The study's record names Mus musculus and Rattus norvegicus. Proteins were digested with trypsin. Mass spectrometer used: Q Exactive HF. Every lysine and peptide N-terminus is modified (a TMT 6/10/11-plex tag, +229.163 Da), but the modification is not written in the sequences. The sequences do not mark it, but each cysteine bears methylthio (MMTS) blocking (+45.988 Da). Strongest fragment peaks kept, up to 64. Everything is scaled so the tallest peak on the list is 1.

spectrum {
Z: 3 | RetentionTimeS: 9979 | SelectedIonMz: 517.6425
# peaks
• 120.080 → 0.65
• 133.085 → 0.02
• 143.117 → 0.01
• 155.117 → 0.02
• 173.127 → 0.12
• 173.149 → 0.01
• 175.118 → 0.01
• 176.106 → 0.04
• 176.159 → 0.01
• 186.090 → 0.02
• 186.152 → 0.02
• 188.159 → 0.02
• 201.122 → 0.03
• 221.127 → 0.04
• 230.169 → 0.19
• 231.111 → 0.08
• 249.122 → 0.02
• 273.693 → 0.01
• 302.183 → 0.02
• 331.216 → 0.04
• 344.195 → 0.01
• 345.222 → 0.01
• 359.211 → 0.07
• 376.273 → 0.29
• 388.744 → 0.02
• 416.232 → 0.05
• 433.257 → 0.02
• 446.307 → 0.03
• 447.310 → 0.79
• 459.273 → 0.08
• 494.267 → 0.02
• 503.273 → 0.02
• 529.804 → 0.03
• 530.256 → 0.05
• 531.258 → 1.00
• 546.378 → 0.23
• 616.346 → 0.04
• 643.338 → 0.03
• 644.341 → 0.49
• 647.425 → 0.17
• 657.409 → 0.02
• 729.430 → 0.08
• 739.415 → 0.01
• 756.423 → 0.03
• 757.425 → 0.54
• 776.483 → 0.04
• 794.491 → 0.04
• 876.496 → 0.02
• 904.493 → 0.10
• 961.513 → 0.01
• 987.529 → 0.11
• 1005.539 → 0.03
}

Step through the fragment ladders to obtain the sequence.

The neutral mass of the precursor (m/z 517.6425, 3+) is 1549.906 Da.

y ladder, read from the C-terminal end, beginning with water plus a proton (19.018):
y1 376.273: +357.255 = K(+229.16)
y2 447.310: +71.037 = A
y3 546.378: +99.068 = V
y4 647.425: +101.047 = T
y5 794.491: +147.066 = F
End of the y ladder to MH+: 756.42 = a gap, left open

b-ion series, N-terminus onward, starting at 1.007 (a proton):
b1 359.211: +358.204 = E with the terminal +229.16
b2 416.232: +57.021 = G
b3 531.258: +115.026 = D
b4 644.341: +113.083 = L/I
b5 757.425: +113.084 = L/I
b6 904.493: +147.068 = F
b7 1005.539: +101.046 = T
End of the b ladder to MH+ - H2O: 527.36 = a gap, left open

Sequence matched: EGDLLFTVAK (theoretical mass 1549.912 Da). Note that the steps do not separate L from I.

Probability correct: 99%
Labelled peaks: 120.080 = imm. F; 173.127 = internal-TV-CO; 201.122 = internal-TV; 221.127 = internal-FT-CO; 230.169 = intact tag; 231.111 = internal-FT-H2O; 249.122 = internal-FT; 273.693 = y3++; 331.216 = a1+; 359.211 = b1+; 376.273 = y1+; 388.744 = y5-H2O++; 416.232 = b2+; 447.310 = y2+; 531.258 = b3+; 546.378 = y3+; 616.346 = a4+; 644.341 = b4+; 647.425 = y4+; 729.430 = a5+; 739.415 = b5-H2O+; 757.425 = b5+; 776.483 = y5-H2O+; 794.491 = y5+; 876.496 = a6+; 904.493 = b6+; 987.529 = b7-H2O+; 1005.539 = b7+